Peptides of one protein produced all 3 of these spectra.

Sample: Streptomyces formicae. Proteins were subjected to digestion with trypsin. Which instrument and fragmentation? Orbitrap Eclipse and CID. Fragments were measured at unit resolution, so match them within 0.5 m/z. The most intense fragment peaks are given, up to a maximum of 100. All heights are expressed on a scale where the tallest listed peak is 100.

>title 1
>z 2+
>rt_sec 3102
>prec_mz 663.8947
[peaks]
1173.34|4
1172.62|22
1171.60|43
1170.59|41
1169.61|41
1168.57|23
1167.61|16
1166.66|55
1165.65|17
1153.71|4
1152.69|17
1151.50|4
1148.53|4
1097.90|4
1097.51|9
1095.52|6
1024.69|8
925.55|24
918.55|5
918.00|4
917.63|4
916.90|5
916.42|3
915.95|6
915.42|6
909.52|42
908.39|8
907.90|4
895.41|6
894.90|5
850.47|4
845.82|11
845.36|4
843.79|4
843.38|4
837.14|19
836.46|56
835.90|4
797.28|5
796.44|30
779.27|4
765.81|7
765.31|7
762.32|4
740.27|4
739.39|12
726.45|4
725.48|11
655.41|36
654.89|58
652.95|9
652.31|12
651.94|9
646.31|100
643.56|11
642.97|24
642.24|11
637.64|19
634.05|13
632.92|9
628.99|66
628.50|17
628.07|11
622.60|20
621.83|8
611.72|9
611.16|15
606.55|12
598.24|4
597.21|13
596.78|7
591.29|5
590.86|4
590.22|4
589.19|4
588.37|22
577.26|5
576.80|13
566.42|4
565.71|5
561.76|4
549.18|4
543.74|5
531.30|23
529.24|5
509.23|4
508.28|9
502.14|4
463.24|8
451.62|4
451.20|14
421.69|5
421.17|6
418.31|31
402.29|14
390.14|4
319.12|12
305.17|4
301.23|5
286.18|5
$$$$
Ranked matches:
1) [+304.2071]-LLGHAEVQR (confidence 0.99)
Peaks accounted for: [(654.89, "p-H2O 2+"), (909.52, "y8"), (418.31, "b1"), (796.44, "y7"), (925.55, "b6"), (531.30, "y4 or b2"), (588.37, "b3"), (1152.69, "b8"), (402.29, "y3"), (576.80, "b8 2+"), (739.39, "y6"), (725.48, "b4"), (1024.69, "b7"), (797.28, "y7 isotope"), (286.18, "y2-NH3"), (589.19, "b3 isotope"), (1153.71, "b8 isotope"), (726.45, "b4 isotope"), (740.27, "y6 isotope")]

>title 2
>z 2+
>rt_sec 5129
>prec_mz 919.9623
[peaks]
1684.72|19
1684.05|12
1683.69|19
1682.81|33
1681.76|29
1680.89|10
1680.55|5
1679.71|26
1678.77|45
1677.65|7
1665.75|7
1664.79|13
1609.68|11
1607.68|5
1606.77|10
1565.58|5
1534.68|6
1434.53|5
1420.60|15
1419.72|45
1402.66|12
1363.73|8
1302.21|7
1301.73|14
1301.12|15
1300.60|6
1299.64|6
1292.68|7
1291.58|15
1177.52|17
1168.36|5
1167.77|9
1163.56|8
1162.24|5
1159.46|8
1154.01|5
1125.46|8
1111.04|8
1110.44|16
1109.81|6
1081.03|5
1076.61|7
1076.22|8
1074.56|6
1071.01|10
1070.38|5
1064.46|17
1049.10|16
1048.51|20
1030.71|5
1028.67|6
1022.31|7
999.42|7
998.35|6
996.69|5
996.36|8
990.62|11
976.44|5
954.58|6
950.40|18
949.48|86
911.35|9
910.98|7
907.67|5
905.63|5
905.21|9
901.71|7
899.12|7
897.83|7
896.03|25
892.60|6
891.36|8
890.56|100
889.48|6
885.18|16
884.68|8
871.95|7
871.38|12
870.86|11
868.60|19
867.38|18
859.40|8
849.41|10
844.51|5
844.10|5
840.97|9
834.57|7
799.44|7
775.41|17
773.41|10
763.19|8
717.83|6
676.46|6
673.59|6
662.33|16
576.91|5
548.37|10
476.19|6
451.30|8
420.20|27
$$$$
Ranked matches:
1) [+304.2071]-DQQVDWTWAMVR (confidence 0.99)
Peaks accounted for: [(890.56, "b5"), (949.48, "y7"), (1419.72, "y11"), (420.20, "b1"), (1048.51, "a6"), (950.40, "y7 isotope"), (1177.52, "b7"), (1064.46, "y8"), (775.41, "b4"), (662.33, "y5"), (1291.58, "y10"), (1420.60, "y11 isotope"), (1664.79, "b11"), (1402.66, "y11-NH3"), (548.37, "b2"), (891.36, "b5 isotope"), (1159.46, "b7-H2O"), (1363.73, "b8"), (1163.56, "y9"), (910.98, "p-H2O 2+"), (1076.61, "b6"), (1292.68, "y10 isotope"), (1665.75, "b11 isotope"), (476.19, "y4"), (676.46, "b3"), (1434.53, "b9"), (1565.58, "b10")]

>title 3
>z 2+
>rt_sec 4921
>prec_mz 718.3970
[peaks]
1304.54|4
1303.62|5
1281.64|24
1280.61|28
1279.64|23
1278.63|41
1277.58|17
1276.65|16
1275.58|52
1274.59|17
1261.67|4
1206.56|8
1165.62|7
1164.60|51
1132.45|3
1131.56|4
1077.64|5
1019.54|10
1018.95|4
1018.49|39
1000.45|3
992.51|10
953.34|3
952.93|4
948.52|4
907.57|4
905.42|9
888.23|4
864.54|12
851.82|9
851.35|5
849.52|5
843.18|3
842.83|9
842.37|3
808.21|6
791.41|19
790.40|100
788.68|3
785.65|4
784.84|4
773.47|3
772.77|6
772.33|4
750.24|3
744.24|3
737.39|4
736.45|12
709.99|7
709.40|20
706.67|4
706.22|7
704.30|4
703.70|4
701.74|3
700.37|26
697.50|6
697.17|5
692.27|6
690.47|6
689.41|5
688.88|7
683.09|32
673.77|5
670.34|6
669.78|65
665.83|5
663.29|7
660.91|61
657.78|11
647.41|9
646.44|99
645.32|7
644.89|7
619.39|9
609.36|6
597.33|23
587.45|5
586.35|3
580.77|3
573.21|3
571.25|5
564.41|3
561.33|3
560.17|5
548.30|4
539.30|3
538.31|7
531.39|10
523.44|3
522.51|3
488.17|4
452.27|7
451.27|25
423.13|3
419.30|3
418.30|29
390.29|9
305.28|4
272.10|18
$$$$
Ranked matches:
1) [+304.2071]-ILDAFQGDRP (confidence 0.99)
Peaks accounted for: [(790.40, "y7"), (646.44, "b3"), (660.91, "b9 2+"), (1164.60, "b8"), (1018.49, "y9"), (418.30, "b1"), (700.37, "b4-NH3"), (709.40, "p-H2O 2+"), (791.41, "y7 isotope"), (272.10, "y2"), (864.54, "b5"), (992.51, "b6"), (531.39, "b2"), (390.29, "a1"), (647.41, "b3 isotope"), (905.42, "y8"), (1165.62, "b8 isotope"), (1303.62, "b9-NH3"), (689.41, "a4"), (772.33, "y7-H2O"), (1304.54, "b9-NH3 isotope"), (1000.45, "y9-H2O"), (419.30, "b1 isotope")]

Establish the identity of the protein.
Putative periplasmic protein kinase ArgK and related GTPases of G3E family (KY5_0407, A0A291Q1P8).

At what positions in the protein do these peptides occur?
DQQVDWTWAMVR (272-283), LLGHAEVQR (290-298), ILDAFQGDRP (321-330).

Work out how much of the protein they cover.
Covered: 31 of 330 residues = 9%.